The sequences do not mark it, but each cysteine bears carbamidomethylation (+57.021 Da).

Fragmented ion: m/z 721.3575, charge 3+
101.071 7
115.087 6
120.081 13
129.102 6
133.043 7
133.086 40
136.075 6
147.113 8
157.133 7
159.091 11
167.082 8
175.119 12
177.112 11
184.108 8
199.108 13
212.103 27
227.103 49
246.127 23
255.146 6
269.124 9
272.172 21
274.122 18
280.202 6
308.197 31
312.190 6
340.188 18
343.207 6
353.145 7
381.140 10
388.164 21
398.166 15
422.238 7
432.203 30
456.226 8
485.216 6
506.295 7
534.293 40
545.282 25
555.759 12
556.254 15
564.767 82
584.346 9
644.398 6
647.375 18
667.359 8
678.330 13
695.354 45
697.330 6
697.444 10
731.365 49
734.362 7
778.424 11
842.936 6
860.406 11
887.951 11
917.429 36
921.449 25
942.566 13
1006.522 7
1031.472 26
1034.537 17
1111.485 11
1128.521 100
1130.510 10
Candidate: CLNPPLPEIPNGEWLCPR
Estimated probability: 99%
Not ruled out: none
Modified residues: only the fixed ones
Precursor mass error: +2.7 ppm
Cleavages seen: 14 of 17
Observed mass: 2161.051 Da
Residues the ladder does not order: C1-L2, P5-L6, P7-E8
Interpreted peaks: y_1+ 175.119; y_2+ 272.172; y_3+ 432.203; y_4+ 545.282; y_5+ 731.365; y_6+ 860.406; y_7+ 917.429; y_8+ 1031.472; y_9+ 1128.521; y_9++ 564.767; y_12++ 734.362; y_15++ 887.951; b_2+ 274.122; b_3+ 388.164; b_4+ 485.216; b_6+ 695.354; b_8+ 921.449; b_9+ 1034.537; y_2-NH3+ 255.146; y_9-H2O++ 555.759; y_9-NH3++ 556.254; b_6-NH3+ 678.330; a_1+ 133.043; a_2+ 246.127; a_6+ 667.359; internal-NP-CO 184.108; internal-PE-CO 199.108; internal-NP 212.103; internal-PE 227.103; internal-PNG 269.124; internal-PPL 308.197; internal-LPE 340.188; internal-PNGE 398.166; internal-LNPP 422.238; internal-PPLPE 534.293; internal-PPLPEI 647.375; internal-PNGEWL 697.330; immonium W 159.091

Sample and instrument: The sample was obtained from Homo sapiens. Sample conditions: material: colorectal tissue, microdissected cells (FFPE); clinical group: cancer. Fragmentation used: HCD.